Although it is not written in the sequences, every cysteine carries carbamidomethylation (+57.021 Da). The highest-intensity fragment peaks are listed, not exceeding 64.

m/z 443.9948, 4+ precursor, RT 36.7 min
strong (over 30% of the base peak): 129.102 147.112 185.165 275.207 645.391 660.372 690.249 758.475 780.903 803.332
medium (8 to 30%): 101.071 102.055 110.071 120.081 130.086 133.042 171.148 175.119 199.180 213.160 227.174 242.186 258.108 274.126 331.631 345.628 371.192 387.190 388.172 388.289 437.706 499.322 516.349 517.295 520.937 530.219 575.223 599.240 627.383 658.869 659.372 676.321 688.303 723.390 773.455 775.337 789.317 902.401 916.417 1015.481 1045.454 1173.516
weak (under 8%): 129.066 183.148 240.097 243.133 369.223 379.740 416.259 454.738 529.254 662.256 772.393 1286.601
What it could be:
1) LVDERECLLEQIKK, probability 99%
Chemical formula: C76H133N21O25S; Backbone bonds with an ion: 10 of 13; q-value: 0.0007; Protein: Isoform 4 of Leucine-rich repeat flightless-interacting protein 1 (LRRFIP1, Q32MZ4-4); Position in protein: 493-506; Neutral mass: 1771.950 Da; Order not fixed by the main ion series: L1-V2, R5-C7
Peaks accounted for:
147.112	y1 +K
275.207	y2 +K
388.289	y3 +I
516.349	y4 +Q
645.391	y5 +E
758.475	y6 +L
379.740	y6²⁺
658.869	y10²⁺
723.390	y11²⁺ +E
780.903	y12²⁺ +D
520.937	y12³⁺
213.160	b2 +LV
902.401	b7
1015.481	b8 +L
129.102	y1-H2O
130.086	y1-NH3
499.322	y4-NH3
627.383	y5-H2O
772.393	y12-NH3²⁺
185.165	a2
199.180	internal LL-CO
227.174	internal LL
240.097	internal EQ-H2O
242.186	internal IK
243.133	internal LE
258.108	internal EQ
371.192	internal LEQ
530.219	internal DERE
575.223	internal EREC
101.071	immonium Q
102.055	immonium E
133.042	immonium C(cam)

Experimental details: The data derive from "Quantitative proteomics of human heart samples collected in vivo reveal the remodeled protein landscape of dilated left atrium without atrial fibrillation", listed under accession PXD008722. The specimen is from Homo sapiens. Proteins were subjected to digestion with trypsin. Fragmentation: HCD; instrument: Q Exactive.